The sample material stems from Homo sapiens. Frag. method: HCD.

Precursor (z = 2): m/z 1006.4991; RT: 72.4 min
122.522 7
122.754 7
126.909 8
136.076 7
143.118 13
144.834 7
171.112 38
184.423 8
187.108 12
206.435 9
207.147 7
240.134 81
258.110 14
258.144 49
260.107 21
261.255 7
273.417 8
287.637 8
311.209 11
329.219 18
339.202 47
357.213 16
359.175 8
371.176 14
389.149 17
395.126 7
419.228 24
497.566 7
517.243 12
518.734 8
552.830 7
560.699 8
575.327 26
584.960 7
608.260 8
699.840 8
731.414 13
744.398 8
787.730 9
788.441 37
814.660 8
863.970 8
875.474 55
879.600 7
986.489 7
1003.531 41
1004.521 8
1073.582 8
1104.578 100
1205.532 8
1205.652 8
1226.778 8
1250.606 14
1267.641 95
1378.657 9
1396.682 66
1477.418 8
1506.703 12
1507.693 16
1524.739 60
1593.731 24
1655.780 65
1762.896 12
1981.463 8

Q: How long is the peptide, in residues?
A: Residue count: 19.

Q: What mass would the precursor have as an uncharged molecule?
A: 2010.984 Da, calculated as (m/z − 1.00728) × 2.

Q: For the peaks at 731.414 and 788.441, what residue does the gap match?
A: Peak-to-peak difference 57.027; matches glycine (G), residue mass 57.021.

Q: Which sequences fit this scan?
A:
1. VASVMQEYTQSGGVRPFGV, firm, 99%

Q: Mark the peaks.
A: 1104.578 = y11 | 1267.641 = y12 | 240.134 = b3-H2O | 1396.682 = y13 | 1655.780 = y15 | 1524.739 = y14 | 875.474 = y9 | 258.144 = b3 | 339.202 = b4-H2O | 1003.531 = y10 | 171.112 = b2 | 788.441 = y8 | 575.327 = y5 | 419.228 = y4 | 260.107 = int(MQ) | 329.219 = a4 | 389.149 = int(MQE) | 357.213 = b4 | 258.110 = int(QE) | 1250.606 = y12-NH3 | 143.118 = a2 | 731.414 = y7 | 187.108 = int(SV) | 359.175 = int(VMQ) | 136.076 = imm Y

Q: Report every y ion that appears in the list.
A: y4, y5, y7, y8, y9, y10, y11, y12, y13, y14 and y15.

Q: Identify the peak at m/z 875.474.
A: m/z 875.474 is due to y9, that is, the last 9 residues (SGGVRPFGV), charge 1+.

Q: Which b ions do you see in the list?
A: b2, b3 and b4.